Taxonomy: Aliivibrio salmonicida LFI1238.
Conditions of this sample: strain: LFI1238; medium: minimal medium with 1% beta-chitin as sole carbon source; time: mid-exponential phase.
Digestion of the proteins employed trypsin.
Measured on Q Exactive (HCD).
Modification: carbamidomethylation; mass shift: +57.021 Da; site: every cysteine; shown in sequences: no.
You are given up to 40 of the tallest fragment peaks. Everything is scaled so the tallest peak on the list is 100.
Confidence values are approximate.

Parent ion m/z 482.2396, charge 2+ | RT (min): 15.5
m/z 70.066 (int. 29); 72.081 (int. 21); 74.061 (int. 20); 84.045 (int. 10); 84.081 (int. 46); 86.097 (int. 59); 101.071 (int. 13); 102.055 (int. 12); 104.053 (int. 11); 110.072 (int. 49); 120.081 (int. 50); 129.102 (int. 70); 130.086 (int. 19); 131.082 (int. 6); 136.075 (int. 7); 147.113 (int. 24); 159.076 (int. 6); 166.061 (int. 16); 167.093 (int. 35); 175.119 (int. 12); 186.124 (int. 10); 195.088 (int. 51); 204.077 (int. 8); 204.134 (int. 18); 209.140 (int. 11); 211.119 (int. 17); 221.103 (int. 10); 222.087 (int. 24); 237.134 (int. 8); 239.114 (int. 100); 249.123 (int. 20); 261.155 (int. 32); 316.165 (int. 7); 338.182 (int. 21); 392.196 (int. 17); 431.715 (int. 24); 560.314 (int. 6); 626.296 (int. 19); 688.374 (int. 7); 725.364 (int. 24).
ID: THVSFMGGK (very high)
Modifications: none
Formula: C42H66N12O12S
Monoisotopic mass: 962.4644 Da
Intensity explained: 65%
Backbone bonds with an ion: 7 of 8
Source protein: Thiol:disulfide interchange protein (dsbA, B6ENZ4)
Precursor neutral mass: 962.465 Da
Order not shown by the fragments: S4-F5
What each peak is: y1 = 147.113; y2 = 204.134; y3 = 261.155; y4 = 392.196; y6 = 626.296; y7 = 725.364; y8++ = 431.715; b2 = 239.114; b3 = 338.182; y1-H2O = 129.102; y1-NH3 = 130.086; y2-H2O = 186.124; b2-H2O = 221.103; a1 = 74.061; a2 = 211.119; internal HV-CO = 209.140; internal HV = 237.134; imm. V = 72.081; imm. K-NH3 = 84.081; imm. M = 104.053; imm. H = 110.072; imm. F = 120.081